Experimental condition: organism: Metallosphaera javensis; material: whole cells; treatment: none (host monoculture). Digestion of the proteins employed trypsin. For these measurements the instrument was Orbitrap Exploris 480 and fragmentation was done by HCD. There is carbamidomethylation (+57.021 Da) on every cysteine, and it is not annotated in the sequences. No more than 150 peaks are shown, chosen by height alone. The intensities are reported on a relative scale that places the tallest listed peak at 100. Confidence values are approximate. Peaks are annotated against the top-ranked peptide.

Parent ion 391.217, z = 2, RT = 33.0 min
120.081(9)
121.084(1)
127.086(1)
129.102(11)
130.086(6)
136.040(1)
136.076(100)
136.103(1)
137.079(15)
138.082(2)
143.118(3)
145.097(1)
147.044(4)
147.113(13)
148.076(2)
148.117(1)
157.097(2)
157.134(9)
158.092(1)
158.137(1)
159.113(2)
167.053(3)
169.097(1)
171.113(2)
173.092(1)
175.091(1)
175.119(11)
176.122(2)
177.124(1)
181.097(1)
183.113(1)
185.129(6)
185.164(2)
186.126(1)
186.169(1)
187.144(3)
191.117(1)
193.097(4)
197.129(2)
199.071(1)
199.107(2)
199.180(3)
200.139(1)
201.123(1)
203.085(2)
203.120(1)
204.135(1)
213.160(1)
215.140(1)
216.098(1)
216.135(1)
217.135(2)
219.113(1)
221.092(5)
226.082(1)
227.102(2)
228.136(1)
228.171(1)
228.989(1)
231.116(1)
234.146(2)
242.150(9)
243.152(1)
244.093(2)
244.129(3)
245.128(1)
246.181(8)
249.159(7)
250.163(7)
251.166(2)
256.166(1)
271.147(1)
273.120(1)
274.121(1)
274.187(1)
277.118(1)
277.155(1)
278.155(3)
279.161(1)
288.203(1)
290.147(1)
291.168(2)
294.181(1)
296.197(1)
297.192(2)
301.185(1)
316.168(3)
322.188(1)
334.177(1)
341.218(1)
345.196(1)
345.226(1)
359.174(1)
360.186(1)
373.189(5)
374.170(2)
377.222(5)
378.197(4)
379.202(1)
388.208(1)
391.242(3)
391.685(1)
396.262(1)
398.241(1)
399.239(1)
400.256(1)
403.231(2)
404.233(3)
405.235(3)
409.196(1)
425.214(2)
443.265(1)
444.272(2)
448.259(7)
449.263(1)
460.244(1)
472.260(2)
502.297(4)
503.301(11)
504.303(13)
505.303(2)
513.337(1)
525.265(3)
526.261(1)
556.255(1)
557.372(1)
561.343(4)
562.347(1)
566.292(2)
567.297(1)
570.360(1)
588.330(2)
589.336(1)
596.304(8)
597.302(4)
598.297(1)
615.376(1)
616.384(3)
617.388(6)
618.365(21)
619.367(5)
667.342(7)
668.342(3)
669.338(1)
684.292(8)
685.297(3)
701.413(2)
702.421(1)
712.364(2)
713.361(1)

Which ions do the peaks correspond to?
mz,ion
136.076,Imm-Y
618.365,y6+
137.079,Imm-Y 13C
147.113,y1+
129.102,y1-H2O+
242.150,int GLA
157.134,int LA-CO
246.181,y2+
448.259,y4+
185.129,int LA
130.086,y1-NH3+
221.092,b2+
619.367,y6+ 13C
373.189,int GLAM
377.222,y3+
561.343,y5+
193.097,a2+
143.118,int GL-CO
316.168,b3-H2O+
203.085,int AM
171.113,int GL
138.082,Imm-Y 13C2
203.120,int MV-CO
449.263,y4+ 13C
175.091,int AM-CO
228.171,y2-H2O+
334.177,b3+
562.347,y5+ 13C
231.116,int MV
243.152,int GLA 13C
158.137,int LA-CO 13C
148.117,y1+ 13C

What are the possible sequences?
- YGLAMVK (0.99)

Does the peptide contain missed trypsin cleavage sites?
There are none.